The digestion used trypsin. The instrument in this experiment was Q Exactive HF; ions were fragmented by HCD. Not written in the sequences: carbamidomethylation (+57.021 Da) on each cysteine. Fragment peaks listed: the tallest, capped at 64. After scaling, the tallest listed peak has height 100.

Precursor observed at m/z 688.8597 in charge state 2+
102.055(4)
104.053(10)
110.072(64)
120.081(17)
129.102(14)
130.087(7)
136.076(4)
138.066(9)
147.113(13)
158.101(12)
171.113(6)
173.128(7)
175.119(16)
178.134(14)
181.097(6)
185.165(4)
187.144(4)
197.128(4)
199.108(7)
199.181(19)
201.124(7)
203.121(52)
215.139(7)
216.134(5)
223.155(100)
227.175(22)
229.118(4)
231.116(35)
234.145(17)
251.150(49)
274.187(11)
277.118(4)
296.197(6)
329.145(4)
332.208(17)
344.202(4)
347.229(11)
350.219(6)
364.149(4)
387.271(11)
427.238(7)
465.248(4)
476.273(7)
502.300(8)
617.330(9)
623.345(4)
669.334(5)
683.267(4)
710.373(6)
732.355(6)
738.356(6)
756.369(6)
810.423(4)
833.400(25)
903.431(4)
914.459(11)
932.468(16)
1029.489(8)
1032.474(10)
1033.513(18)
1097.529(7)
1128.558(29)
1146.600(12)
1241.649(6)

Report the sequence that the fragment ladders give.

The 2+ precursor ion, m/z 688.8597, has neutral mass 1375.705 Da.

Start at 19.018 (water plus a proton) and follow the y series from the C-terminus:
y1 175.119: +156.101 = R
y2 274.187: +99.068 = V
y3 387.271: +113.084 = L/I
y4 502.300: +115.029 = D
y5 617.330: +115.030 = D
y6 732.355: +115.025 = D
y7 833.400: +101.045 = T
y8 932.468: +99.068 = V
y9 1033.513: +101.045 = T
y10 1146.600: +113.087 = L/I
The last y ion falls 230.11 short of MH+, which corresponds to a gap consistent with M + V

The b ions, taken from the N-terminus, build up from a proton (1.007):
b2 231.116: +230.109 = a gap consistent with E + T, or M + V
b3 344.202: +113.086 = L/I

So far the sequence reads [gap 230.109]LTVTDDDLVR, with masses in place of the unread parts. Read L as L or I.

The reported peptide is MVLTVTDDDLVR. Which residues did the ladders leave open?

MV weighs 230.109, for the gap of 230.109.
Its calculated mass is 1375.702 Da, and the precursor gives 1375.705.

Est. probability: 0.99
Matched peaks:
- a2, 203.121
- b2, 231.116
- y7, 833.400
- y9, 1033.513
- y1, 175.119
- y8, 932.468
- y10, 1146.600
- y2, 274.187
- y8-18, 914.459
- y3, 387.271
- imm. M, 104.053
- y5, 617.330
- y4, 502.300
- b4-18, 427.238
- y6, 732.355
- y11(2+), 623.345
- b3, 344.202